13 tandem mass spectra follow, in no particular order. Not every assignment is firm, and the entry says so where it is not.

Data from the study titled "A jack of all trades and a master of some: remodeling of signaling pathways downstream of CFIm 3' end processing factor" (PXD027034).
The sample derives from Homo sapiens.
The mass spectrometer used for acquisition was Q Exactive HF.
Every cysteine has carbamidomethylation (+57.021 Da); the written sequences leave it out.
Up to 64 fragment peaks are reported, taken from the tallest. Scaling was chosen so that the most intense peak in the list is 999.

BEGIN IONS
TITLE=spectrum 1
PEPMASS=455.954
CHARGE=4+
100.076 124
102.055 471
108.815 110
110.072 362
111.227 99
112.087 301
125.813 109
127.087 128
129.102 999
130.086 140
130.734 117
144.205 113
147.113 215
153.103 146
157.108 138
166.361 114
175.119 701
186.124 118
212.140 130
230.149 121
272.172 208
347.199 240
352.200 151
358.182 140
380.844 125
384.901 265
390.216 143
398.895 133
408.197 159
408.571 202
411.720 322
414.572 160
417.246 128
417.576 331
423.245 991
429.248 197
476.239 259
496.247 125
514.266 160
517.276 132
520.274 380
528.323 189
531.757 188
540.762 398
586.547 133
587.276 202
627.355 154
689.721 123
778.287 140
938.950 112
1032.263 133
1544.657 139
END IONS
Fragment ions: 102.055 Imm-E, 110.072 Imm-H, 112.087 Imm-R-17, 157.108 y1-18, 175.119 y1, 212.140 b2-18, 230.149 b2, 347.199 y6^2, 411.720 y7^2, 476.239 y8^2, 514.266 b5-98, 531.757 y9-18^2, 540.762 y9^2
Best hit: KTS(ph)QSEEEEAPRGHR
Est. probability: 0.60
Also possible: KTSQS(ph)EEEEAPRGHR, probability 0.30; KT(ph)SQSEEEEAPRGHR, probability 0.05
Same sequence; the site is what is uncertain.
Organism: Homo sapiens

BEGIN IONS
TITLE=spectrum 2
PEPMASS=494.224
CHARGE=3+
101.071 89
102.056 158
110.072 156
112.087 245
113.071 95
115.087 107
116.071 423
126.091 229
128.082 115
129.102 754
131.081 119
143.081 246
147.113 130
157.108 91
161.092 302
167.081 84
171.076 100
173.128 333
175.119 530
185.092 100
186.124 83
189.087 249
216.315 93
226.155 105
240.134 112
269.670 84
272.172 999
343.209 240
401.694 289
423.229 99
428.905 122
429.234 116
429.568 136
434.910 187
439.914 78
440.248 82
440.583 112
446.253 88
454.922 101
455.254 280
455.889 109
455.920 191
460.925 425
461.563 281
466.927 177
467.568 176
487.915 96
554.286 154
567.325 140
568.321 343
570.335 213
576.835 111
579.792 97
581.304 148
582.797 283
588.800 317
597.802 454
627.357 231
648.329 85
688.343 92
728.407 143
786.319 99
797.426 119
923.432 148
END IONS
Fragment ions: none made
Best hit: unknown

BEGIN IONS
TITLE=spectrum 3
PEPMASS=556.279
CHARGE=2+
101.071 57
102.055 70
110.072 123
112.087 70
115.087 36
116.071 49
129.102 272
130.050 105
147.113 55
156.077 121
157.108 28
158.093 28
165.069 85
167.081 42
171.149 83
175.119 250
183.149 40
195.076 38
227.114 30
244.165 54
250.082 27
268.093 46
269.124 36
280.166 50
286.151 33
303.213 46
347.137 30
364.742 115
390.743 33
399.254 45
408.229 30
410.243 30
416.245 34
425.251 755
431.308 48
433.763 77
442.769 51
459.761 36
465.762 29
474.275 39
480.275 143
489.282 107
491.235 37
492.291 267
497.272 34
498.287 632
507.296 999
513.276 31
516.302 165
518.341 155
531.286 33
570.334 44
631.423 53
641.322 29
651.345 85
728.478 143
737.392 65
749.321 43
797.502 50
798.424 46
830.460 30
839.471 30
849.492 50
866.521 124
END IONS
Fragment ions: 102.055 a1, 112.087 Imm-R-17, 130.050 b1, 157.108 y1-18, 158.093 y1-17, 175.119 y1, 303.213 y2, 364.742 y6^2, 399.254 y7-98^2, 431.308 y3, 442.769 y8-98^2, 507.296 p-98^2, 518.341 y4, 631.423 y5, 728.478 y6, 797.502 y7-98
Best hit: (ac)-SSS(ph)PLSKKR
Est. probability: 0.98
Calculated mass: 1110.5434 Da
Backbone bonds with an ion: 7 of 8
Organism: Homo sapiens

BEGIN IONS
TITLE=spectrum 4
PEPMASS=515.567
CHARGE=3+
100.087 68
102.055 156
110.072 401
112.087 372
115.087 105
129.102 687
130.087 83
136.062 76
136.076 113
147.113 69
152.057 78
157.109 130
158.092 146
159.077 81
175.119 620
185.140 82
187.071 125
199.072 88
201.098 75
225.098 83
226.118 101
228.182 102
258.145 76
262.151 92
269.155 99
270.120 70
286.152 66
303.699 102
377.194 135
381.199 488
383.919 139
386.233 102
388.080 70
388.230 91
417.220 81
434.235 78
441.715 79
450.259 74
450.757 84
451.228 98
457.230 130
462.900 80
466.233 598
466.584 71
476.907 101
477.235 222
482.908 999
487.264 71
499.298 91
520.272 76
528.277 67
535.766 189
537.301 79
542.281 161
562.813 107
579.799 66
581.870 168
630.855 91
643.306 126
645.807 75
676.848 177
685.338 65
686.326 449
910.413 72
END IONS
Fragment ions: none made
Best hit: not identified

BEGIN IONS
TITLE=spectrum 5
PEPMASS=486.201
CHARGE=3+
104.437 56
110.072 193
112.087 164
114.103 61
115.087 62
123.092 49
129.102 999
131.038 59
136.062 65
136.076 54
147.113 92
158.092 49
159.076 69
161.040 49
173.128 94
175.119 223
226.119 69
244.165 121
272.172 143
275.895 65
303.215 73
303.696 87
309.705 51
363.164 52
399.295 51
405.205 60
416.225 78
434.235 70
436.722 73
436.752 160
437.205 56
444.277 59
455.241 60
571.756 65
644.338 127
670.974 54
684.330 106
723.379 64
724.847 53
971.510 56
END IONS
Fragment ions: none made
Best hit: unknown

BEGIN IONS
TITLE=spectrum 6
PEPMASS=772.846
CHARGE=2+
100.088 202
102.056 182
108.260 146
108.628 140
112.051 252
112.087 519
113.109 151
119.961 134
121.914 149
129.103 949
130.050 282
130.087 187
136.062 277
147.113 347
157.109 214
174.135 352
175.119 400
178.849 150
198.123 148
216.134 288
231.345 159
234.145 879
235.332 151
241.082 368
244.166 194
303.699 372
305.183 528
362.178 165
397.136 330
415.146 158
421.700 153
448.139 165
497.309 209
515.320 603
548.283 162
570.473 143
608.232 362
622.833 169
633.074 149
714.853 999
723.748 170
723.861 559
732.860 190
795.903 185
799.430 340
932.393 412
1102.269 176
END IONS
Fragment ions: none made
Best hit: no reliable match

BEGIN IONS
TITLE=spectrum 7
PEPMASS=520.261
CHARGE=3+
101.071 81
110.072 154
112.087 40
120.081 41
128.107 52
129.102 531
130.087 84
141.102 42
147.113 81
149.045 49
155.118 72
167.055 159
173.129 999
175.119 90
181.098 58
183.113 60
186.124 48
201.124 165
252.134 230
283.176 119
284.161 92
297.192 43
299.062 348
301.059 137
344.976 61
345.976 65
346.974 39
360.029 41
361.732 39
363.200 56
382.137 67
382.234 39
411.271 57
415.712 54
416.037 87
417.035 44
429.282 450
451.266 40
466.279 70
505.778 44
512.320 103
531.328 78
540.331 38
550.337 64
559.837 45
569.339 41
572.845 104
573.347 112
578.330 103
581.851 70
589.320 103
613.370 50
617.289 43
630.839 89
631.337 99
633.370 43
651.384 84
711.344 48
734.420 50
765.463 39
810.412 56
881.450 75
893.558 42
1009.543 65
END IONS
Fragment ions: 129.102 y1-18, 130.087 y1-17, 147.113 y1, 173.129 a2, 183.113 b2-18, 186.124 int. GK, 201.124 b2, 283.176 int. PGK, 284.161 b3-98, 297.192 int. PAK, 382.137 b3, 411.271 y4-18, 415.712 b8-18^2, 429.282 y4, 512.320 y5-98, 540.331 y11-98^2, 589.320 y11^2, 613.370 y6-98, 630.839 y12-98^2, 631.337 y12-98^2+i, 651.384 b7-98, 711.344 y6, 810.412 y7, 881.450 y8, 1009.543 y9
Best hit: TVT(ph)PAKAVTT(ph)PGKK
Est. probability: 0.95
Calculated mass: 1557.7569 Da
Backbone bonds with an ion: 8 of 13
Organism: Homo sapiens

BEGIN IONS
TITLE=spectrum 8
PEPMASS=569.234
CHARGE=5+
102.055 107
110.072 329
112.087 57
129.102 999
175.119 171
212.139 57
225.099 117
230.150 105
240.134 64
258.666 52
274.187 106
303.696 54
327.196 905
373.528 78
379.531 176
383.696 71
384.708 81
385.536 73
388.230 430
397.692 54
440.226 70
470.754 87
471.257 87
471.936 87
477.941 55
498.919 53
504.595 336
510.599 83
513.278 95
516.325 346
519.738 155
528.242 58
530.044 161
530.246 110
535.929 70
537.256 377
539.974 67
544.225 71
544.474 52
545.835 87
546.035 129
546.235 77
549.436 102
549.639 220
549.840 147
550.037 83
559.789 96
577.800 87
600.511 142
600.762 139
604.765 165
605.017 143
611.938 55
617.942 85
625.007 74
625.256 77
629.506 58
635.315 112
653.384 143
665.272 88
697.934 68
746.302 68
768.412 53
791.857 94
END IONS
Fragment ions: none made
Best hit: unassigned

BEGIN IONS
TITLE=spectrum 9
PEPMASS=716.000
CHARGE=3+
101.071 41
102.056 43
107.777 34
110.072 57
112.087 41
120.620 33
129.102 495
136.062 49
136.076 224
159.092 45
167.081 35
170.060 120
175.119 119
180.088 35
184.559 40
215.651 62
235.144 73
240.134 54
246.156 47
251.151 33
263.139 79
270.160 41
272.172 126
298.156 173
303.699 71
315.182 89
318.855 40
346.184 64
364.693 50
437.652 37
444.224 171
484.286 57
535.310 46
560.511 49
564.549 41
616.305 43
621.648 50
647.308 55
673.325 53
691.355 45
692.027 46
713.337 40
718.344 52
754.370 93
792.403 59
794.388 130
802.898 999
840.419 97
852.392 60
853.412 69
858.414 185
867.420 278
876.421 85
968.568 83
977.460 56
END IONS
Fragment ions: none made
Best hit: unassigned

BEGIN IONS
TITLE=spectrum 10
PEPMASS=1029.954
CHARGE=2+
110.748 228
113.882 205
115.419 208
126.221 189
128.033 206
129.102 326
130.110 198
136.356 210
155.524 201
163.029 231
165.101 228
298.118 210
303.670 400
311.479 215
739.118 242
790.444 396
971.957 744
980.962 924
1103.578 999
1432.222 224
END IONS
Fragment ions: none made
Best hit: no peptide assigned

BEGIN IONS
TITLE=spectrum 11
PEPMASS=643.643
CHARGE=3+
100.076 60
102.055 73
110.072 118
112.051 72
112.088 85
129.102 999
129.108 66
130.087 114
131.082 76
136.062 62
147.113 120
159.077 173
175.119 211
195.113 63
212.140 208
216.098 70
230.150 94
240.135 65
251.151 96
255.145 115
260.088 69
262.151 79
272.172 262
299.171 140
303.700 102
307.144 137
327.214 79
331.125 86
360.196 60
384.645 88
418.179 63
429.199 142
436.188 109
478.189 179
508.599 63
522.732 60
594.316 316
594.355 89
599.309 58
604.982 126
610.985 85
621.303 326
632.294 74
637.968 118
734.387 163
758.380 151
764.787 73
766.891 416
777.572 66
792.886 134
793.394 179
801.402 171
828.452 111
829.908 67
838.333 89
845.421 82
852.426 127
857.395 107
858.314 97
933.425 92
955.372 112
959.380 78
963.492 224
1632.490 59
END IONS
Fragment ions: 102.055 Imm-E, 129.102 y1-18, 130.087 y1-17, 147.113 y1, 212.140 b2-18, 230.150 b2, 299.171 b3-98, 307.144 y2, 418.179 y3-18, 436.188 y3, 610.985 p-98^3, 621.303 y5, 637.968 p-17^3, 734.387 y6, 758.380 y13-17^2, 766.891 y13^2, 801.402 y14-98^2, 838.333 b7, 845.421 y7-17, 963.492 y8
Best hit: KTS(ph)PTNEKTQLGKECK
Est. probability: 0.98
Calculated mass: 1927.9074 Da
Backbone bonds with an ion: 9 of 15
Organism: Homo sapiens

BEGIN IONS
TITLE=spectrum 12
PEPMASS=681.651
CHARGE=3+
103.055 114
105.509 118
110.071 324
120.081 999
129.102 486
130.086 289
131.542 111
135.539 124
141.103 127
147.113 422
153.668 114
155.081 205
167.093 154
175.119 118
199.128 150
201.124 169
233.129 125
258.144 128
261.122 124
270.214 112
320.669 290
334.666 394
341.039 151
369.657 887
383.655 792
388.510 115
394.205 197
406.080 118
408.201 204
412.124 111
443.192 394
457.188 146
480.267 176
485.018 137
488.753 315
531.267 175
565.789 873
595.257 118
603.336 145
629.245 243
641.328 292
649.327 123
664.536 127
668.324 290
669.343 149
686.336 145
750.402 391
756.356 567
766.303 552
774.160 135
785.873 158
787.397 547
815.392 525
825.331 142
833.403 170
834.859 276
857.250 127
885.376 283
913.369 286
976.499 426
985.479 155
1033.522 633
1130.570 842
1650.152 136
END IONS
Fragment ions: 110.071 Imm-H, 120.081 Imm-F, 129.102 y1-18, 130.086 y1-17, 147.113 y1, 155.081 int. PG, 258.144 y2-18, 334.666 b6-98^2, 383.655 b6^2, 408.201 b7-98^2, 457.188 b7^2, 488.753 y8^2, 531.267 b5-98, 565.789 y10^2, 603.336 y5, 629.245 b5, 641.328 int. PGPEFL, 668.324 b6-98, 750.402 y6, 766.303 b6, 785.873 b14-98^2, 815.392 b7-98, 834.859 b14^2, 885.376 a7, 913.369 b7, 976.499 y8, 1033.522 y9, 1130.570 y10
Best hit: T(ph)RSFGHFPGPEFLDVEK
Est. probability: 0.75
Also possible: TRS(ph)FGHFPGPEFLDVEK, probability 0.20
Same sequence; the site is what is uncertain.
Organism: Homo sapiens

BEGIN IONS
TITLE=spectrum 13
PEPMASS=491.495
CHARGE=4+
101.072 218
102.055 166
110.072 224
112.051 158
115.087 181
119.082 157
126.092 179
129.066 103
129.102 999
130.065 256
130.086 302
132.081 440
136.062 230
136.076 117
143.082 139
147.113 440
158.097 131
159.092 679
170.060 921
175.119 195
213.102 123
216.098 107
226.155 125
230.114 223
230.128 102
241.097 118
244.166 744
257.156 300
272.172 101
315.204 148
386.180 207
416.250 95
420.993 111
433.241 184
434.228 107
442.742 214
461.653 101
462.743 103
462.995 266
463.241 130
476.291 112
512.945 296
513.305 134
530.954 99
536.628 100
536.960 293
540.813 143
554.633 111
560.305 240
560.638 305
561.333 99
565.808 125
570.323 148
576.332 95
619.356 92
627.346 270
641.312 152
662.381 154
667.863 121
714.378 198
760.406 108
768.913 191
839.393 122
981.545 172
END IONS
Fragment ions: 101.072 Imm-Q, 110.072 Imm-H, 129.102 y1-18, 130.086 y1-17, 147.113 y1, 159.092 Imm-W, 230.128 a2, 386.180 b4, 433.241 y4, 561.333 y5, 619.356 y11-98^2, 662.381 y6, 768.913 y14-98^2, 981.545 y9-98
Best hit: WAAGQNKQHS(ph)ITKNTAK
Est. probability: 0.95
Calculated mass: 1961.9473 Da
Backbone bonds with an ion: 5 of 16
Organism: Homo sapiens